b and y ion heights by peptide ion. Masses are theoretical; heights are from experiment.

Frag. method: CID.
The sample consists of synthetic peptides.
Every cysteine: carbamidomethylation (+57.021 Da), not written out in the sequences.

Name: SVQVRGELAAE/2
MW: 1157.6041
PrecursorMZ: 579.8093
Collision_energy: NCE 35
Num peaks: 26
187.108 4 b2
219.098 33 y2
285.672 1 b5^2
290.135 14 y3
314.182 1 b6^2
315.166 6 b3
373.196 2 y7^2
378.704 1 b7^2
403.219 16 y4
414.235 7 b4
435.246 3 b8^2
470.764 23 b9^2
486.759 42 y9^2
506.283 100 b10^2
532.261 7 y5
536.293 7 y10^2
570.336 62 b5
589.283 5 y6
627.357 4 b6
745.384 15 y7
756.400 24 b7
844.452 14 y8
869.484 52 b8
940.521 89 b9
972.511 14 y9
1011.558 44 b10

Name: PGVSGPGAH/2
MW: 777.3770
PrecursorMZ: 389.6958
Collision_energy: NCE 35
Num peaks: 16
155.081 47 b2
156.077 46 y1
227.114 6 y2
254.150 40 b3
284.135 4 y3
312.659 9 y7^2
341.182 20 b4
381.188 98 y4
398.203 5 b5
438.210 43 y5
495.256 2 b6
525.242 100 y6
552.278 1 b7
623.315 18 b8
624.310 36 y7
681.331 35 y8

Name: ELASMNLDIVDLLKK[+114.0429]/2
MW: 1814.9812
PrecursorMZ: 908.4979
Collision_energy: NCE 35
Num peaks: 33
261.156 13 y1
314.171 4 b3
389.251 54 y2
401.203 3 b4
502.335 34 y3
529.316 3 y8^2
532.244 6 b5
585.858 3 y9^2
615.419 56 y4
642.880 6 y10^2
646.286 8 b6
708.400 12 y11^2
730.446 100 y5
751.916 32 y12^2
759.371 18 b7
778.424 11 b14^2
787.435 37 y13^2
829.514 97 y6
843.977 22 y14^2
874.398 16 b8
942.598 48 y7
987.482 14 b9
1057.625 84 y8
1086.550 15 b10
1170.709 40 y9
1201.577 21 b11
1284.752 63 y10
1314.661 9 b12
1415.793 24 y11
1427.745 19 b13
1502.825 18 y12
1555.840 11 b14
1573.862 12 y13

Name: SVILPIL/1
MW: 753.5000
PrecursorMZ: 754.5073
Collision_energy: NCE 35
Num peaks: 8
245.186 1 y2
300.192 10 b3
342.239 100 y3
413.276 18 b4
455.323 19 y4
510.329 6 b5
568.407 8 y5
623.413 30 b6

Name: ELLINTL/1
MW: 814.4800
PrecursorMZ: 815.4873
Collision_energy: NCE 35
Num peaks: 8
243.134 6 b2
347.193 8 y3
356.218 30 b3
460.277 17 y4
469.302 33 b4
573.361 19 y5
583.345 30 b5
684.393 100 b6

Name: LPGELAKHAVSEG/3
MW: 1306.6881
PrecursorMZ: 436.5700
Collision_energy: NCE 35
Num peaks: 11
211.144 2 b2
292.114 2 y3
391.182 2 y4
456.251 1 y9^2
459.264 1 b9^2
508.798 6 b10^2
520.772 3 y10^2
549.283 18 y11^2
552.314 4 b11^2
597.809 100 y12^2
616.835 8 b12^2

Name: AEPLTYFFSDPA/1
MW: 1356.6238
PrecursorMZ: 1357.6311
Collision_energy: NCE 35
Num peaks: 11
512.271 1 b5
675.335 10 b6
683.304 5 y6
822.403 18 b7
846.367 2 y7
947.415 1 y8
969.472 34 b8
1056.504 15 b9
1157.551 17 y10
1171.531 100 b10
1268.583 3 b11

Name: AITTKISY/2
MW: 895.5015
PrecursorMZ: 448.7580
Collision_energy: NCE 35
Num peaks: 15
182.081 20 y1
185.128 26 b2
269.113 8 y2
286.176 8 b3
356.697 7 y6^2
358.221 3 b7^2
382.197 2 y3
387.224 1 b4
413.239 3 y7^2
510.292 3 y4
515.319 2 b5
611.340 10 y5
628.403 10 b6
712.388 100 y6
715.435 17 b7

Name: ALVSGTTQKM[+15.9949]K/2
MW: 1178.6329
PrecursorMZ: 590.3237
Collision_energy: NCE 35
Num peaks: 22
185.128 11 b2
284.197 9 b3
294.148 8 y2
326.178 1 y5^2
371.229 6 b4
376.702 1 y6^2
405.213 6 y7^2
422.243 7 y3
428.250 2 b5
448.729 44 y8^2
498.263 100 y9^2
529.298 3 b6
550.302 5 y4
554.805 12 y10^2
651.349 11 y5
752.397 10 y6
758.404 4 b8
809.419 34 y7
886.499 7 b9
896.451 65 y8
995.519 22 y9
1033.535 9 b10